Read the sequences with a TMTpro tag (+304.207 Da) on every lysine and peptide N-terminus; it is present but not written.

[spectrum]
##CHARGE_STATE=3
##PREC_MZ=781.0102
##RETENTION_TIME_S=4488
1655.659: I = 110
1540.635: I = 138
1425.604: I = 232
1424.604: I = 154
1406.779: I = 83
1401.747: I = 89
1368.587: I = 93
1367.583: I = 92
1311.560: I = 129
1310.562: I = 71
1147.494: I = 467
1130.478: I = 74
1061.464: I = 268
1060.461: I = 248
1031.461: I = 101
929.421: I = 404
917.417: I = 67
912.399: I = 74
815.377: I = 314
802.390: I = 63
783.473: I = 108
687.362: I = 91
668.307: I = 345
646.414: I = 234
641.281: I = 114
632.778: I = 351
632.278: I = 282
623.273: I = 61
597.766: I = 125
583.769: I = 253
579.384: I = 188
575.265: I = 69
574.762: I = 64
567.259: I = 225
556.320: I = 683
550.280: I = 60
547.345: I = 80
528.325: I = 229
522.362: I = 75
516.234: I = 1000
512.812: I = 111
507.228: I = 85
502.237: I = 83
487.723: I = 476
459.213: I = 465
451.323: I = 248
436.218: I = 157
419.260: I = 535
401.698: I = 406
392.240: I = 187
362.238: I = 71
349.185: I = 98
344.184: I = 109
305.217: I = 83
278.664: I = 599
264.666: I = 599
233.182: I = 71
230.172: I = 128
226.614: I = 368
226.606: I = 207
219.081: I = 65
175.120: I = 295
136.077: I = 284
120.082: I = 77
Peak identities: 120.082 imm. F, 136.077 imm. Y, 175.120 y1, 219.081 internal SM, 278.664 b3²⁺, 305.217 tag ion, 344.184 b4²⁺, 349.185 y3, 362.238 b1, 401.698 b5²⁺, 419.260 b2, 436.218 y4, 459.213 b6²⁺, 487.723 b7²⁺, 507.228 b8-H2O²⁺, 516.234 b8²⁺, 528.325 a3, 556.320 b3, 567.259 y5, 597.766 b9²⁺, 632.278 b10-H2O²⁺, 632.778 b10-H2O²⁺ isotope, 641.281 b10²⁺, 668.307 y6, 687.362 b4, 802.390 b5, 815.377 y7, 912.399 y8-NH3, 917.417 b6, 929.421 y8, 1031.461 b8, 1060.461 y9, 1061.464 y9 isotope, 1130.478 y10-NH3, 1147.494 y10, 1310.562 y11, 1367.583 y12, 1368.587 y12 isotope, 1424.604 y13, 1425.604 y13 isotope
Assignment: GGHMDDGGYSMNFTMSSSR
Certainty: near certain, 99%
Next best: none in contention
Modifications: only the fixed ones; Formula: C89[13C]7H146N26[15N]2O34S3; Intensity explained: 73%; Backbone bonds with an ion: 17 of 18; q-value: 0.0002; Protein's organism: Mus musculus; Measured neutral mass: 2340.009 Da; Order taken from the database: none

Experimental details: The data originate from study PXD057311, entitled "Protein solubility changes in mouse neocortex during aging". The biological material was derived from Mus musculus. Experimental condition: run type: fraction series; material: neocortex; fraction: basic pH fraction 64. Digestion enzyme: trypsin. Fragmentation: HCD; instrument: Orbitrap Exploris 480.